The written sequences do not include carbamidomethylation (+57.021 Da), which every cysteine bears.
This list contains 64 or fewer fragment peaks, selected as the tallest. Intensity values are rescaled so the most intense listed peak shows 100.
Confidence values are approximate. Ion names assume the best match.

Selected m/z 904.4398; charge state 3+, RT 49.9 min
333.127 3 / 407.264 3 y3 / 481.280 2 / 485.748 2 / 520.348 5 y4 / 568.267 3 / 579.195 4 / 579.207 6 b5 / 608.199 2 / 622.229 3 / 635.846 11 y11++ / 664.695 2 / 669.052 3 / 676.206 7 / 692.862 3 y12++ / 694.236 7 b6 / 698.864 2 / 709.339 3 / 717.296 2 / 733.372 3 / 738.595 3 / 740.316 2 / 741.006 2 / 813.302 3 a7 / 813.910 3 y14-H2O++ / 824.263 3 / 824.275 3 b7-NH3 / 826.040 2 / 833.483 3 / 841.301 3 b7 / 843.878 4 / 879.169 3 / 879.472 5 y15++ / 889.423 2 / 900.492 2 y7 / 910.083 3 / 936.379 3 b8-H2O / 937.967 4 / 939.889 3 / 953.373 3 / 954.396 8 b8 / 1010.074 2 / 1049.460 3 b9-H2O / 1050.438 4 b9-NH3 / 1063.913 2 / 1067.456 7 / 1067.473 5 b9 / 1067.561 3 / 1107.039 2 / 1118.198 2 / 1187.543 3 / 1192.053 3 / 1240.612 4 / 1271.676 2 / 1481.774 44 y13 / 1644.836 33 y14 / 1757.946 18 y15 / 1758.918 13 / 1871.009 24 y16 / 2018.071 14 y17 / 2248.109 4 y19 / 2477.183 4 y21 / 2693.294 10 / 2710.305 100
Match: FSDNDDFIIYPNPTTAHQDIFIK
Assignment confidence: very high, 99%
PTMs: none
Elemental formula: C125H179N29O39
Calculated monoisotopic mass: 2710.2915 Da
Error: +2.2 ppm
Backbone bonds with an ion: 13 of 22
Precursor neutral mass: 2710.298 Da
Stretches of unproven order: F1-S2, D3-N4, P13-A16, H17-D19, F21-K23

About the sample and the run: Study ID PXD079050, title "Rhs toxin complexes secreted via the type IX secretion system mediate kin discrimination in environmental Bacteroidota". The sample material stems from Chryseobacterium nematophagum. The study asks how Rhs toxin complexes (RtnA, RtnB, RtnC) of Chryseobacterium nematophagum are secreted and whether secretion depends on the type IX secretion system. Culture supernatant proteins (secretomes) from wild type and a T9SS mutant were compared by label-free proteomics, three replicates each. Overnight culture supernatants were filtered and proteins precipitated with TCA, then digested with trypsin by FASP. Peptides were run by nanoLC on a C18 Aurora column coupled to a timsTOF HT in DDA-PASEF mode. Recorded for this sample: material: culture supernatant (secreted proteins); genotype: wild type; time: overnight culture; extract: TCA precipitation. Proteins were proteolysed with trypsin. Acquisition instrument: timsTOF HT.